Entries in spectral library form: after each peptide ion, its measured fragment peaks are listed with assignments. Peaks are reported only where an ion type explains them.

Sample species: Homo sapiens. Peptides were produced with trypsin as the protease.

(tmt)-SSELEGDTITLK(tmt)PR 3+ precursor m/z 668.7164
102.055 9 imm(E)
112.087 10 imm(R-NH3)
175.118 14 y_1
230.170 100 cleaved tag
272.171 28 y_2
317.201 11 b_1
404.237 9 b_2
529.352 10 y_7²⁺
533.278 41 b_3
646.362 25 b_4
742.512 9 y_4
775.405 13 b_5
832.418 8 b_6
843.555 28 y_5
947.453 30 b_7
Probability: 0.99

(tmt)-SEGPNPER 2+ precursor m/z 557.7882
175.119 100 y_1
227.103 11 int PE
230.170 89 cleaved tag
289.208 8 a_1
317.203 10 b_1
384.189 17 y_3-NH3
446.245 16 b_2
503.266 17 b_3
669.336 50 y_6
686.366 10 a_5
714.364 75 b_5
Probability: 0.98